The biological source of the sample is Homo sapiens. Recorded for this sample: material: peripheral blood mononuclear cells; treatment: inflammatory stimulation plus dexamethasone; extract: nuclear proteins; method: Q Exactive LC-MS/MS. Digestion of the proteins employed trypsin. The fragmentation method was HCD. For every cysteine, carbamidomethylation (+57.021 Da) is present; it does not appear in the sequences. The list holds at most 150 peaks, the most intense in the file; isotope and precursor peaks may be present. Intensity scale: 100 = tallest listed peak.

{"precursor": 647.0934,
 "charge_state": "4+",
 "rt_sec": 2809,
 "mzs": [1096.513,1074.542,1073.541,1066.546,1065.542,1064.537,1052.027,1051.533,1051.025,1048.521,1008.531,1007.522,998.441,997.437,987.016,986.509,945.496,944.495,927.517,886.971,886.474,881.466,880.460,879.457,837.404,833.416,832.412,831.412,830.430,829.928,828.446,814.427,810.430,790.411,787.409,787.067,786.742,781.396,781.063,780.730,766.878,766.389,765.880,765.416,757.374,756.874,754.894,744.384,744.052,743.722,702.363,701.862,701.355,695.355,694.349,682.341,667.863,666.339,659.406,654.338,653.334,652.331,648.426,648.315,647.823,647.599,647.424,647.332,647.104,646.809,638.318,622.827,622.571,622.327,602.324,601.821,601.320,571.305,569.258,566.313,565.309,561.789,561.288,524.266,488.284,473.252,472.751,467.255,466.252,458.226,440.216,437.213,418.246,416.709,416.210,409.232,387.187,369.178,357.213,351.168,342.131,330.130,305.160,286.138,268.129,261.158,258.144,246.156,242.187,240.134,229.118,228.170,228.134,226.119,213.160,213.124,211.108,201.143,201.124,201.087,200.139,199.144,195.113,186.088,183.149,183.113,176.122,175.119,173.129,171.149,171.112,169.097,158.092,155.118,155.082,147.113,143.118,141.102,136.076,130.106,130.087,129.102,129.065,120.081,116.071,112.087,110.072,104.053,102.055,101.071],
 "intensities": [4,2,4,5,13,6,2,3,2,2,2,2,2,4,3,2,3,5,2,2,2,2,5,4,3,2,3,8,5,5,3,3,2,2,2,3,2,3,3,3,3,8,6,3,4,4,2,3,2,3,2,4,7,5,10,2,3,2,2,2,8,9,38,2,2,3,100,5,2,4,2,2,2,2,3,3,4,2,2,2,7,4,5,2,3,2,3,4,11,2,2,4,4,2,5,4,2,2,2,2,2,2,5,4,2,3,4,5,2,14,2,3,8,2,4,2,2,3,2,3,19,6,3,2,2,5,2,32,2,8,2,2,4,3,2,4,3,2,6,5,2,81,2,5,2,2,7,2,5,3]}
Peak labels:
- 175.119: y_1 +R
- 437.213: y_3 +FD
- 565.309: y_4 +K
- 694.349: y_5 +E
- 831.412: y_6 +H
- 416.210: y_6++
- 944.495: y_7 +L
- 472.751: y_7++
- 1073.541: y_8 +E
- 601.320: y_9++ +K
- 701.355: y_11++ +AE
- 765.880: y_12++ +E
- 829.928: y_13++ +K
- 886.474: y_14++ +L
- 986.509: y_16++ +AE
- 1051.025: y_17++ +E
- 743.722: y_18+++ +K
- 786.742: y_19+++ +E
- 622.327: y_20++++ +K
- 228.170: b_2 +VK
- 357.213: b_3 +E
- 814.427: b_7
- 927.517: b_8 +L
- 158.092: y_1-NH3
- 756.874: y_12-H2O++
- 330.130: internal EAE
- 369.178: internal EKE-H2O
- 387.187: internal EKE
- 458.226: internal EKEA
- 102.055: immonium E
- 110.072: immonium H
- 112.087: immonium R-NH3
- 120.081: immonium F
- 176.122: y_1 M+1
- 416.709: y_6++ M+1
- 473.252: y_7++ M+1
- 566.313: y_4 M+1
- 601.821: y_9++ M+1
- 602.324: y_9++ M+2
- 695.355: y_5 M+1
- 701.862: y_11++ M+1
- 702.363: y_11++ M+2
- 744.052: y_18+++ M+1
- 744.384: y_18+++ M+2
- 757.374: y_12-H2O++ M+1
- 830.430: y_13++ M+1
- 832.412: y_6 M+1
- 833.416: y_6 M+2
- 886.971: y_14++ M+1
- 945.496: y_7 M+1
- 987.016: y_16++ M+1
- 1051.533: y_17++ M+1
- 1052.027: y_17++ M+2
- 1074.542: y_8 M+1
Peptide call: VKEKEAELKEAEKELHEKFDR (high)
Chemical formula: C113H185N31O38
Theoretical neutral mass: 2584.3497 Da
Precursor mass error: -2.0 ppm
Matched intensity: 28%
Cleavages seen: 17 of 20
Protein match: Septin-6 (SEPTIN6, Q14141)
Organism: Homo sapiens
Residues whose order the peaks leave open: A6-E7, A11-E12, F19-D20